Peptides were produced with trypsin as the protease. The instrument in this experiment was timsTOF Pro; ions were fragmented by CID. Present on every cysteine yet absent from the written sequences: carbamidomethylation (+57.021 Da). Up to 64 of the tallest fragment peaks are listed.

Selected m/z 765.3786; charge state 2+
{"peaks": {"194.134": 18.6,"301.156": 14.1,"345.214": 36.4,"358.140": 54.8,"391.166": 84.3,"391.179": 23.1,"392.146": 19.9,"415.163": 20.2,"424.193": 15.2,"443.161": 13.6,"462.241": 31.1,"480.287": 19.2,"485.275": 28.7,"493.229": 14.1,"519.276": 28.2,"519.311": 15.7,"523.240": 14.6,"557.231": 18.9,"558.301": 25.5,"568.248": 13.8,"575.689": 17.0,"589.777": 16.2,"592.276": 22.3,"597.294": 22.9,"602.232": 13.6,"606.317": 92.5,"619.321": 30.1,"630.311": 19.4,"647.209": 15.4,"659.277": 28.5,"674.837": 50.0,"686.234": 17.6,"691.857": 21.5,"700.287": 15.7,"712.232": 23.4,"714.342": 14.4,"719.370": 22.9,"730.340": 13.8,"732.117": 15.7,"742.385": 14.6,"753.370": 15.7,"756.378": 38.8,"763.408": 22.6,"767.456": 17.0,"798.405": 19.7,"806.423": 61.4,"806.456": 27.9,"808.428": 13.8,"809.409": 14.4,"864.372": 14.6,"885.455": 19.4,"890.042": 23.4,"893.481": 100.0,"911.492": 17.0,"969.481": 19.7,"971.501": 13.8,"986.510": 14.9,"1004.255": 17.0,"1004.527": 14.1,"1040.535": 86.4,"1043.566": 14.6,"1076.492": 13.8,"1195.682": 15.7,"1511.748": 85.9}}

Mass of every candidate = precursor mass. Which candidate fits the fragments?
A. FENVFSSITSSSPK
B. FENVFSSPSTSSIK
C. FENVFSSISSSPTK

C, namely FENVFSSISSSPTK.

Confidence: 99%
Assignments: 345.214 y3, 519.276 y5, 606.317 y6, 806.423 y8, 893.481 y9, 1040.535 y10, 691.857 y13^2+, 391.166 b3, 756.378 precursor-H2O^2+